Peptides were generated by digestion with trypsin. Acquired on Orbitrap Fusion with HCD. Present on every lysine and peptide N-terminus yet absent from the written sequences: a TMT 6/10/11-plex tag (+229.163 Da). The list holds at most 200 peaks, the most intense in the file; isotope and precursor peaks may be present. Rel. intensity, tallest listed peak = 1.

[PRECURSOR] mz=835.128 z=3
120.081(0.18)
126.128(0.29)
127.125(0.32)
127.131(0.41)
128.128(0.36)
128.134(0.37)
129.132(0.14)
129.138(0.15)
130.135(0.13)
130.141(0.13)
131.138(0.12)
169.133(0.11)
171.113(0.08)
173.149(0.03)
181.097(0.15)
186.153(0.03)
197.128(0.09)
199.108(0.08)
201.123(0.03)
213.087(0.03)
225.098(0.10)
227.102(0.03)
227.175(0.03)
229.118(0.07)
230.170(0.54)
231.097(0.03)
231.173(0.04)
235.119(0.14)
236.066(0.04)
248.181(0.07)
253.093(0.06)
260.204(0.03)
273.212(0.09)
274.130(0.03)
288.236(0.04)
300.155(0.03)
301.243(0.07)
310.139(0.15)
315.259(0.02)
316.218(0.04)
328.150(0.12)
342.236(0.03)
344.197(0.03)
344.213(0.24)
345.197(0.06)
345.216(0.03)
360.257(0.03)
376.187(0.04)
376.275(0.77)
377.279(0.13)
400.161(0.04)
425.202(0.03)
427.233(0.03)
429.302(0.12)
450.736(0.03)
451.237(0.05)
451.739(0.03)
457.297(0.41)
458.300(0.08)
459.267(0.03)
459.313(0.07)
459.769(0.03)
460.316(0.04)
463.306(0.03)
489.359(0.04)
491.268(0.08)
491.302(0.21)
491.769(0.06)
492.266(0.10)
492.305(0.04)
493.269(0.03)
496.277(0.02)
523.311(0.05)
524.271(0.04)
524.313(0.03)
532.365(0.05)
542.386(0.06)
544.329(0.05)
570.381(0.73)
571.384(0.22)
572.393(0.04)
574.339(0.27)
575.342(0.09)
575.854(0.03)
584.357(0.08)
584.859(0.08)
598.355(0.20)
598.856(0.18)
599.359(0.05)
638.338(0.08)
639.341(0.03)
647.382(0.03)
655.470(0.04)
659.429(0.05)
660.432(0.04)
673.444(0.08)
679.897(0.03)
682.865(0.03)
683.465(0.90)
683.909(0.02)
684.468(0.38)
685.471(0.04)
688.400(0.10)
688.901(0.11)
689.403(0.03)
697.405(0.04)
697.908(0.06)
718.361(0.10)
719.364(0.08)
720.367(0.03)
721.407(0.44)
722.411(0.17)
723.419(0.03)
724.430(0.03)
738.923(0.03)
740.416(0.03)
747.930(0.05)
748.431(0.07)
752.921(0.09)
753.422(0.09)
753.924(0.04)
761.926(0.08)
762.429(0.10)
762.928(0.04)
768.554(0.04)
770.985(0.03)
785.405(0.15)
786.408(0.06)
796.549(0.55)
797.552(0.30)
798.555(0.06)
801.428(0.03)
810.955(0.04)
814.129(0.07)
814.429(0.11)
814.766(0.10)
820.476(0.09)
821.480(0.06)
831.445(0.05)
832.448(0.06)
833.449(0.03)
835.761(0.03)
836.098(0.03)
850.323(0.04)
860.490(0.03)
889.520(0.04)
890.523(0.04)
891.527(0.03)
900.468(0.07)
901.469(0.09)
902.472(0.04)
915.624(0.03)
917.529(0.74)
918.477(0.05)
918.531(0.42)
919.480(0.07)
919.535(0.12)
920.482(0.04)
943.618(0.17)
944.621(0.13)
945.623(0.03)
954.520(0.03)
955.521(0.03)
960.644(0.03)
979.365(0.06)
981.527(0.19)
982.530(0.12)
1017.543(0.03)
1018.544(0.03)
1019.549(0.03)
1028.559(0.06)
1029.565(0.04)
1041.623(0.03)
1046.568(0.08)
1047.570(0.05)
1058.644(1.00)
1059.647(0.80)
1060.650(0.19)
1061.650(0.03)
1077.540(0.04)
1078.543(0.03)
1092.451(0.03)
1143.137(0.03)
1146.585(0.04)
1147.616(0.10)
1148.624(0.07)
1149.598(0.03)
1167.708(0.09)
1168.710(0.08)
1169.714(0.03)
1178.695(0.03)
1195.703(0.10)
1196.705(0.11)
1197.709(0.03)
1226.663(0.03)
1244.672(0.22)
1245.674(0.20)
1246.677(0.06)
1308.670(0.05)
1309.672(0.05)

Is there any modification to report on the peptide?
Yes, the peptide bears oxidation on M15.

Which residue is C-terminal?
Lysine, i.e. K.

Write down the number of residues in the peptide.
Residues: 17.

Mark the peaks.
immonium F at 120.081, reporter at 126.128, reporter at 127.125, reporter at 127.131, reporter at 128.128, reporter at 128.134, reporter at 129.132, reporter at 129.138, reporter at 130.135, reporter at 130.141, reporter at 131.138, internal PV-CO at 169.133, internal PT-CO at 171.113, internal PT-H2O at 181.097, internal PV at 197.128, internal PT at 199.108, internal TE-H2O at 213.087, internal DH-CO at 225.098, internal EP at 227.102, internal LL at 227.175, whole tag at 230.170, internal TE at 231.097, whole tag iso1 at 231.173, internal HP at 235.119, internal DH at 253.093, internal PTE-H2O at 310.139, a1+ at 316.218, internal PTE at 328.150, internal PVF at 344.197, b1+ at 344.213, b1+ iso1 at 345.216, internal LFD at 376.187, y1+ at 376.275, y1+ iso1 at 377.279, internal FDH at 400.161, internal PTEP at 425.202, a2+ at 429.302, b2+ at 457.297, b2+ iso1 at 458.300, y6-CH4SO++ at 459.267, y6-CH4SO++ iso1 at 459.769, y6++ at 491.268, y2+ at 491.302, y6++ iso1 at 491.769, y2+ iso1 at 492.305, internal PTEPV at 524.271, a3+ at 542.386, b3+ at 570.381, b3+ iso1 at 571.384, b3+ iso2 at 572.393, y3-CH4SO+ at 574.339, y3-CH4SO+ iso1 at 575.342, b8++ at 598.355, b8++ iso1 at 598.856, b8++ iso2 at 599.359, y3+ at 638.338, y3+ iso1 at 639.341, a4+ at 655.470, b4+ at 683.465, b4+ iso1 at 684.468, b4+ iso2 at 685.471, b10-H2O++ at 688.400, b10-H2O++ iso1 at 688.901, b10-H2O++ iso2 at 689.403, b10++ at 697.405, b10++ iso1 at 697.908, y4-CH4SO+ at 721.407, y4-CH4SO+ iso1 at 722.411, y4-CH4SO+ iso2 at 723.419, b11-H2O++ at 752.921, b11-H2O++ iso1 at 753.422, b11-H2O++ iso2 at 753.924, b11++ at 761.926, b11++ iso1 at 762.429, b11++ iso2 at 762.928, a5+ at 768.554, y4+ at 785.405, y4+ iso1 at 786.408, b5+ at 796.549, b5+ iso1 at 797.552, b5+ iso2 at 798.555, y5-CH4SO+ at 820.476, y5-CH4SO+ iso1 at 821.480, a6+ at 915.624, y6-CH4SO+ at 917.529, y6-CH4SO+ iso1 at 918.531, y6-CH4SO+ iso2 at 919.535, b6+ at 943.618, b6+ iso1 at 944.621, b6+ iso2 at 945.623, y6+ at 981.527, y6+ iso1 at 982.530, b7-NH3+ at 1041.623, y7-CH4SO+ at 1046.568, y7-CH4SO+ iso1 at 1047.570, b7+ at 1058.644, b7+ iso1 at 1059.647, b7+ iso2 at 1060.650, b7+ iso3 at 1061.650, y8-CH4SO+ at 1147.616, y8-CH4SO+ iso1 at 1148.624, a8+ at 1167.708, a8+ iso1 at 1168.710, a8+ iso2 at 1169.714, b8+ at 1195.703, b8+ iso1 at 1196.705, b8+ iso2 at 1197.709, y9-CH4SO+ at 1244.672, y9-CH4SO+ iso1 at 1245.674, y9-CH4SO+ iso2 at 1246.677, y9+ at 1308.670, y9+ iso1 at 1309.672

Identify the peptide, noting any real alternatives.
1) NLLLLFDHPTEPVFM(+15.99)DK	very strong, 99%

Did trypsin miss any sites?
None present.

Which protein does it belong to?
Phenoloxidase 3 (PPO3, Q9W1V6), residues 6 to 22 (shared; other genes: 2).

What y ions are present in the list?
y1, y2, y3, y4, y6 and y9.